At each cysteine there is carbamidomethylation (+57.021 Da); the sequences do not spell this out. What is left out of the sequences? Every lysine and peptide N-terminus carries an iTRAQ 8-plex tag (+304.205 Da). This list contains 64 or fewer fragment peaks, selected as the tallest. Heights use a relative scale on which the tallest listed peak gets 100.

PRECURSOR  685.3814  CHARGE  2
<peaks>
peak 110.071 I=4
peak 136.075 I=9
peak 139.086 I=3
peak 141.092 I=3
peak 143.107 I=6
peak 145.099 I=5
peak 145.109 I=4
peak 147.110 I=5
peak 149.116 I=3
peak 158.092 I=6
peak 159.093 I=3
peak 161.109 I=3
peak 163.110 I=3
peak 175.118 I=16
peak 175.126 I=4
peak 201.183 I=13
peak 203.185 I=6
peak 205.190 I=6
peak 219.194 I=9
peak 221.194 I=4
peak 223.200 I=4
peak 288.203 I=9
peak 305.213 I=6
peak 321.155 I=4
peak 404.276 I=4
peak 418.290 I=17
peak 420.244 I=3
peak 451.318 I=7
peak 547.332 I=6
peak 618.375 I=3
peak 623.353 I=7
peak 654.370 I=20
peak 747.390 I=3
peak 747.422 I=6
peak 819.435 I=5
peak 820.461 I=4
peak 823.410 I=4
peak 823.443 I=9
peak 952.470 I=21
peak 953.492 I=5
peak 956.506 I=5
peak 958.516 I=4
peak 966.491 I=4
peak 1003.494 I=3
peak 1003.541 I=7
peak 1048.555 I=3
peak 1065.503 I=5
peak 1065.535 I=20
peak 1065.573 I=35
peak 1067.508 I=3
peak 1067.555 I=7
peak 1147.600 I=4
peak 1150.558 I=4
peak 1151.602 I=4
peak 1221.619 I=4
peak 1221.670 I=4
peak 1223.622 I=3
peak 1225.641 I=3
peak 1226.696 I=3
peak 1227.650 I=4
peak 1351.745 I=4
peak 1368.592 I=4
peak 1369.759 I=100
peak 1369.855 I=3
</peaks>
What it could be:
1. LEAEIATYR: near certain, 99%
Modifications: only the fixed ones
Molecular formula: C54[13C]7H100N15[15N]O19
Calculated monoisotopic mass: 1368.7556 Da
Share of listed intensity explained: 42%
Bonds covered: 5 of 8
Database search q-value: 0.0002
Neutral mass: 1368.748 Da
Order not fixed by the main ion series: I5-Y8
Assignments: 175.12 is y_1, 623.35 is y_5, 823.44 is y_7, 952.47 is y_8, 418.29 is b_1, 547.33 is b_2, 618.38 is b_3, 747.42 is b_4, 158.09 is y_1-NH3, 321.16 is y_2-NH3, 1369.76 is precursor, 136.08 is immonium Y, 305.21 is tag ion

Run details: Sample: Felis catus. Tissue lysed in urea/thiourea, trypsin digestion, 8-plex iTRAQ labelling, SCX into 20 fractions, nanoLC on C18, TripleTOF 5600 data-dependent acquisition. Conditions of this sample: time: 7 days post-infection. The proteins underwent trypsin digestion. Recorded on TripleTOF 5600.